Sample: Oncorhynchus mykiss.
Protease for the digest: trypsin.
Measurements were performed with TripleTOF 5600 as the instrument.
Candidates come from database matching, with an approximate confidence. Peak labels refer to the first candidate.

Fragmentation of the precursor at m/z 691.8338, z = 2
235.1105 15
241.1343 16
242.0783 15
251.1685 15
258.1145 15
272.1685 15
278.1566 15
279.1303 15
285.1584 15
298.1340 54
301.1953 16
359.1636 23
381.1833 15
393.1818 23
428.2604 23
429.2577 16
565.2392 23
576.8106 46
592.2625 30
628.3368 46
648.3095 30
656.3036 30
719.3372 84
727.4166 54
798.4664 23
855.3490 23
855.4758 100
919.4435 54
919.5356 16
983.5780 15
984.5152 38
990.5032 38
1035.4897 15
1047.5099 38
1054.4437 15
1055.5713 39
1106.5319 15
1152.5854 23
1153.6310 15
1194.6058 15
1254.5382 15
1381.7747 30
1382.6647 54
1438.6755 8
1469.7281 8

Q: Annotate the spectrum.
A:
648.31 → y6
719.34 → y7
919.44 → y9
990.50 → y10
1047.51 → y11
1194.61 → y12
565.24 → b6

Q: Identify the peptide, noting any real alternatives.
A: GMFGATVANSGSQR
Confidence in the match: strong, 90%
Other contenders: none

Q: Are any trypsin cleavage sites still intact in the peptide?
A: There are none.

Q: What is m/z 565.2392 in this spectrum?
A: m/z 565.2392: b6, the first 6 residues (GMFGAT), charge 1+.

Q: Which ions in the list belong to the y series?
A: y6, y7, y9, y10, y11 and y12.